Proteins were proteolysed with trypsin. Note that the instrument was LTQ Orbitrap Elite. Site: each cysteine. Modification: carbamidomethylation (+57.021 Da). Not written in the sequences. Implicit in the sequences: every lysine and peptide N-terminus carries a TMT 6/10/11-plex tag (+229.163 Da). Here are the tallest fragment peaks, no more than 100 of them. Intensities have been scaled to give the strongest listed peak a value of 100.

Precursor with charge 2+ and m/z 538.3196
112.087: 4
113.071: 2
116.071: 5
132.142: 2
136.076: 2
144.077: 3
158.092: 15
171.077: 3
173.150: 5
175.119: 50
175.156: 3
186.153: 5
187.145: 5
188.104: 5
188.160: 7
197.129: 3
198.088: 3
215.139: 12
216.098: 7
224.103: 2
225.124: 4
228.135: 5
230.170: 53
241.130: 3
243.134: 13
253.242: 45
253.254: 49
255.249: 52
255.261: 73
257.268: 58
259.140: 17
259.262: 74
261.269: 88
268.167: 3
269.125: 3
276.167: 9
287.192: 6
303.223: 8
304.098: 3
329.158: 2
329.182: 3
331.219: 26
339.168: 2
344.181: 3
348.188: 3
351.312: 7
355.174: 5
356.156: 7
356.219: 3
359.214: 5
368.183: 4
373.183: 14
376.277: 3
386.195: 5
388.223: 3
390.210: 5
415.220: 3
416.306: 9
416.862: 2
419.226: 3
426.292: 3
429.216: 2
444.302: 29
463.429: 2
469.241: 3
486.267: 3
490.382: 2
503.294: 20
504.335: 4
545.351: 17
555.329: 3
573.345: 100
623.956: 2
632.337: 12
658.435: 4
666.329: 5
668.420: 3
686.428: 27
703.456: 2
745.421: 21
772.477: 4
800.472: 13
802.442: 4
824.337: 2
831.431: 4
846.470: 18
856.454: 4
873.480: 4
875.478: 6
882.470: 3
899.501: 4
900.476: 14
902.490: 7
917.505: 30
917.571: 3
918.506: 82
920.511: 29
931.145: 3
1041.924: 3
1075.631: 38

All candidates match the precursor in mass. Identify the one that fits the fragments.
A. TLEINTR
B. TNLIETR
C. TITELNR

Answer: A

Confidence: 0.99
Explained peaks: y1 +R 175.12, y2 +T 276.17, y3 +N 390.21, y4 +I 503.29, y5 +E 632.34, y6 +L 745.42, b1 +T 331.22, b2 +L 444.30, b3 +E 573.35, b4 +I 686.43, b5 +N 800.47, y1-NH3 158.09, y2-NH3 259.14, y3-NH3 373.18, y4-NH3 486.27, b2-H2O 426.29, b3-H2O 555.33, b4-H2O 668.42, a1 303.22, a2 416.31, a3 545.35, a4 658.44, a5 772.48, parent 1075.63, INT internal 329.18, LEI internal 356.22, imm R-NH3 112.09, cleaved tag 230.17